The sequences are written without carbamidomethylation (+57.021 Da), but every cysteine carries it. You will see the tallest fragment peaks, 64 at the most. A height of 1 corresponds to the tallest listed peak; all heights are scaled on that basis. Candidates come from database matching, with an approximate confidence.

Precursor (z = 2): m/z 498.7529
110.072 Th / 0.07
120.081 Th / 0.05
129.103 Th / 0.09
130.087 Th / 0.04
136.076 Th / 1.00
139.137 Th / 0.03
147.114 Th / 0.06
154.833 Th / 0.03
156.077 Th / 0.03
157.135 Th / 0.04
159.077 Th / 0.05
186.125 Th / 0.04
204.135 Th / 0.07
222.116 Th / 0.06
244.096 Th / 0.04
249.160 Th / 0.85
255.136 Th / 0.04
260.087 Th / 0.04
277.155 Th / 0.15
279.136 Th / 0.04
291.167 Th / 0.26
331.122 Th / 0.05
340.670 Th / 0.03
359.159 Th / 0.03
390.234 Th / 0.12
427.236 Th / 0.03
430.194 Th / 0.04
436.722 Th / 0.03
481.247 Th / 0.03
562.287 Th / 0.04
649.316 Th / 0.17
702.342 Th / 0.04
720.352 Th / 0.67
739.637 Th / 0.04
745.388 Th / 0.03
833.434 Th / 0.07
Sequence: YIASGDVSGK 99%
Mods: none
Calculated monoisotopic mass: 995.4924 Da
Explained intensity: 84%
Bond coverage: 8 of 9
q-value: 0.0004
Taxon: Homo sapiens
Order not shown by the fragments: G5-D6
Peak identities:
110.072 Th / 0.07 "unknown"
120.081 Th / 0.05 "unknown"
129.103 Th / 0.09 "y1-H2O+"
130.087 Th / 0.04 "y1-NH3+"
136.076 Th / 1.00 "immonium Y"
139.137 Th / 0.03 "unknown"
147.114 Th / 0.06 "y1+"
154.833 Th / 0.03 "unknown"
156.077 Th / 0.03 "unknown"
157.135 Th / 0.04 "unknown"
159.077 Th / 0.05 "AS internal"
186.125 Th / 0.04 "y2-H2O+"
204.135 Th / 0.07 "y2+"
222.116 Th / 0.06 "unknown"
244.096 Th / 0.04 "unknown"
249.160 Th / 0.85 "a2+"
255.136 Th / 0.04 "unknown"
260.087 Th / 0.04 "SGD internal"
277.155 Th / 0.15 "b2+"
279.136 Th / 0.04 "unknown"
291.167 Th / 0.26 "y3+"
331.122 Th / 0.05 "unknown"
340.670 Th / 0.03 "unknown"
359.159 Th / 0.03 "SGDV internal"
390.234 Th / 0.12 "y4+"
427.236 Th / 0.03 "unknown"
430.194 Th / 0.04 "unknown"
436.722 Th / 0.03 "unknown"
481.247 Th / 0.03 "unknown"
562.287 Th / 0.04 "y6+"
649.316 Th / 0.17 "y7+"
702.342 Th / 0.04 "y8-H2O+"
720.352 Th / 0.67 "y8+"
739.637 Th / 0.04 "unknown"
745.388 Th / 0.03 "unknown"
833.434 Th / 0.07 "y9+"

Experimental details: Species of origin: Homo sapiens. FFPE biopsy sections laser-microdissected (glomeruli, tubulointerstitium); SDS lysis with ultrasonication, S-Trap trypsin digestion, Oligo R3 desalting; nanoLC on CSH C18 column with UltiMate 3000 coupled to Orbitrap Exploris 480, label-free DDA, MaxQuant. Recorded for this sample: material: laser-microdissected kidney biopsy tissue (FFPE); clinical group: idiopathic nephrotic syndrome. The digesting enzyme was trypsin. MS/MS on Orbitrap Exploris 480, fragmentation by HCD.